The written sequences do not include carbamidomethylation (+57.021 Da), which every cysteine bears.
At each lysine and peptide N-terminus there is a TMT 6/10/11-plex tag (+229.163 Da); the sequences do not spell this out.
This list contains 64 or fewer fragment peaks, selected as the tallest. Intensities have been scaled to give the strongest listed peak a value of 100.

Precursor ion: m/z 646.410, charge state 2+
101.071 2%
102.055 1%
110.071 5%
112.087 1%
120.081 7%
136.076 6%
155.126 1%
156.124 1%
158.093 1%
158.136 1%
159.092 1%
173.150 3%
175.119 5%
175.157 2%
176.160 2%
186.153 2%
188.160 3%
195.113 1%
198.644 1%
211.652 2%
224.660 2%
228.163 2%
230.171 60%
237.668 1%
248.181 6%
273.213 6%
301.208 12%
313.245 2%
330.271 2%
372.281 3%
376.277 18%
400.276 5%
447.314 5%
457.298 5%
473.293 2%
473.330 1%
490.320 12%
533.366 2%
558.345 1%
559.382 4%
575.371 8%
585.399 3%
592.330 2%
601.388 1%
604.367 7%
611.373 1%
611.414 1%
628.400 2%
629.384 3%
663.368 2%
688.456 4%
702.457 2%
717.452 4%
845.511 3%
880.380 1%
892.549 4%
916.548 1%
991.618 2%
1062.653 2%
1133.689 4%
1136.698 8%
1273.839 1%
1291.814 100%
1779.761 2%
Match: AVGFIQAK
How sure: firm
PTMs: only the fixed ones
Formula: C55[13C]8H104N12[15N]2O14
Monoisotopic mass: 1290.8066 Da
Bond coverage: 7 of 7
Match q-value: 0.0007
From protein: Villin-like protein (VILL, O15195)
Position in protein: 313-320
Fragment matches: 101.071 = imm(Q); 120.081 = imm(F); 230.171 = whole tag; 273.213 = a1; 301.208 = b1; 372.281 = a2; 376.277 = y1; 400.276 = b2; 447.314 = y2; 457.298 = b3; 558.345 = y3-NH3; 575.371 = y3; 604.367 = b4; 688.456 = y4; 717.452 = b5; 845.511 = b6; 892.549 = y6; 916.548 = b7; 991.618 = y7; 1291.814 = precursor

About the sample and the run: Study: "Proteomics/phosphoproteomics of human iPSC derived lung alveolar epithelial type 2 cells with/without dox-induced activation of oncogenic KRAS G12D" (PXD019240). The biological material was derived from Homo sapiens. Digestion enzyme: trypsin. Instrument: Q Exactive HF-X. Multiply charged fragments may be listed at their singly charged m/z, since the data were charge-deconvoluted.